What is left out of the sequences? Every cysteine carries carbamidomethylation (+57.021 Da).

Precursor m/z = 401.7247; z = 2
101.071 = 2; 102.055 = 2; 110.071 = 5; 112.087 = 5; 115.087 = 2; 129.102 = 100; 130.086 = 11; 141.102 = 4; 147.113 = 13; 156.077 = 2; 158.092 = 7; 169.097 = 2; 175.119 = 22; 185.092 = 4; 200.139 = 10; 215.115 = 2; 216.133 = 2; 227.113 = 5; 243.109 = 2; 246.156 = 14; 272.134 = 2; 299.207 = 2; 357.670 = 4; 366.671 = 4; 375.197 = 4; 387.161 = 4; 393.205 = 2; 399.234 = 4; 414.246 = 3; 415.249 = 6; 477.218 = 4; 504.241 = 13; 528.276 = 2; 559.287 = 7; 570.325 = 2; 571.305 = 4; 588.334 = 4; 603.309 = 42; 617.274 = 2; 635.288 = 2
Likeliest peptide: AKVEEAR
Posterior probability: 0.80
Matched peaks:
101.071 = 2 = ?; 102.055 = 2 = immonium E; 110.071 = 5 = ?; 112.087 = 5 = immonium R-NH3; 115.087 = 2 = ?; 129.102 = 100 = ?; 130.086 = 11 = ?; 141.102 = 4 = ?; 147.113 = 13 = ?; 156.077 = 2 = ?; 158.092 = 7 = y(1)-NH3; 169.097 = 2 = ?; 175.119 = 22 = y(1); 185.092 = 4 = ?; 200.139 = 10 = b(2); 215.115 = 2 = ?; 216.133 = 2 = ?; 227.113 = 5 = ?; 243.109 = 2 = ?; 246.156 = 14 = y(2); 272.134 = 2 = ?; 299.207 = 2 = b(3); 357.670 = 4 = ?; 366.671 = 4 = ?; 375.197 = 4 = y(3); 387.161 = 4 = ?; 393.205 = 2 = ?; 399.234 = 4 = ?; 414.246 = 3 = ?; 415.249 = 6 = ?; 477.218 = 4 = ?; 504.241 = 13 = y(4); 528.276 = 2 = ?; 559.287 = 7 = ?; 570.325 = 2 = ?; 571.305 = 4 = ?; 588.334 = 4 = ?; 603.309 = 42 = y(5); 617.274 = 2 = ?; 635.288 = 2 = ?

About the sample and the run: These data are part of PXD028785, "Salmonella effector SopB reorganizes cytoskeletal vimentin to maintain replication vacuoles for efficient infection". Sample from Homo sapiens. Recorded for this sample: material: cell lysate; extract: anti-vimentin immunoprecipitation. The peptides result from digestion with trypsin. The instrument was Q Exactive HF, and the fragmentation method was HCD.